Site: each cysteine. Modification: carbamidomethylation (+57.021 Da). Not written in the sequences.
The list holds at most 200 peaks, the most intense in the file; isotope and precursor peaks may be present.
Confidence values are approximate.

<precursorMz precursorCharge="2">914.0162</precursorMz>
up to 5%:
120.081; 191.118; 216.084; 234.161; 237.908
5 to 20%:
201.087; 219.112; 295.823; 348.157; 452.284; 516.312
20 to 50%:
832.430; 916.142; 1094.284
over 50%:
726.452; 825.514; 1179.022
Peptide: FAELEELAVVPILQAGK (fairly high, 90%)
Formula: C85H139N19O25; Intensity explained: 56%; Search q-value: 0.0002; Protein match: 50S ribosomal protein L31 (CHLRE_08g365400v5, A8J3Z3); Residues: 99-115; Measured neutral mass: 1826.018 Da; Order taken from the database: F1-A2, L4-V9, P11-I12, L13-K17
Matched peaks: 516.312 is y5; 726.452 is y7; 825.514 is y8; 219.112 is b2; 348.157 is b3; 191.118 is a2; 201.087 is internal AE; 452.284 is internal PILQ; 120.081 is immonium F

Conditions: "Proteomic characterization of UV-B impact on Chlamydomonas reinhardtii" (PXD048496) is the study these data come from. The sample under study is from Chlamydomonas reinhardtii. Sample details: material: cells, membrane-enriched pellet; treatment: UV-B; time: 16 h; medium: High Salt Medium. Enzyme used for proteolysis: trypsin. Spectra were acquired on Q Exactive HF.